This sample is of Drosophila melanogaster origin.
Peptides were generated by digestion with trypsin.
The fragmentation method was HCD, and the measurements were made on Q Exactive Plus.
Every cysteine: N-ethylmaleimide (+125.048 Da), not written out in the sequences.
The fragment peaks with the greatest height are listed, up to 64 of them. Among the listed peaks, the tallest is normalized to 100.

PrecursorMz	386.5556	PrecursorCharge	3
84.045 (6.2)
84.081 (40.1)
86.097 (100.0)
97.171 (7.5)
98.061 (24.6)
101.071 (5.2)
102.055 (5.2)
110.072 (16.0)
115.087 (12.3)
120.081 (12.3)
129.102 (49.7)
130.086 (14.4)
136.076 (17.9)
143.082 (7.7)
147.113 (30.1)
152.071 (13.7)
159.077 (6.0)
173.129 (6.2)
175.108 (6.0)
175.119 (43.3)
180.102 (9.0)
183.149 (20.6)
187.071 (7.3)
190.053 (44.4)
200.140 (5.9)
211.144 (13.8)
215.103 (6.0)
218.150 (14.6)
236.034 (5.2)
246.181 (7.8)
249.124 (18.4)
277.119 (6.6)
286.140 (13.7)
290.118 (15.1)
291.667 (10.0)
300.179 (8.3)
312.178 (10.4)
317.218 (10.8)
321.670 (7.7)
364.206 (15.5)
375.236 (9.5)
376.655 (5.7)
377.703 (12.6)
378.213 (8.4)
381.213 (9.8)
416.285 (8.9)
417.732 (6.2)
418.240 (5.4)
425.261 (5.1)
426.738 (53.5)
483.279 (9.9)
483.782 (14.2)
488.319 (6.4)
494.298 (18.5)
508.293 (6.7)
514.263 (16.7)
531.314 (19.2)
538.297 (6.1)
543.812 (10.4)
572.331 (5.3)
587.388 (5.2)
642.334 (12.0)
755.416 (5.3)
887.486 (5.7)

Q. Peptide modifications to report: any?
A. No, nothing to report.

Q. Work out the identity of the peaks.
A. immonium Q-NH3 = 84.05, immonium K-NH3 = 84.08, immonium L/I = 86.10, immonium Q = 101.07, a2 = 115.09, y1-H2O = 129.10, y1-NH3 = 130.09, b2 = 143.08, y1 = 147.11, y2 = 246.18, b5-NH3(2+) = 249.12, internal DVA = 286.14, y3 = 317.22, y4 = 416.29, y9(2+) = 508.29, b5 = 514.26, y5 = 531.31, y10(2+) = 543.81, y8 = 887.49

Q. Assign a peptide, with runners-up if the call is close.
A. AAKDQIDVAVK
How sure: 0.99

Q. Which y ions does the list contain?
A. y1, y2, y3, y4, y5, y8, y9 and y10.

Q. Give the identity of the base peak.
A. The peak at m/z 86.097 belongs to immonium L/I, i.e. the immonium ion of leucine or isoleucine.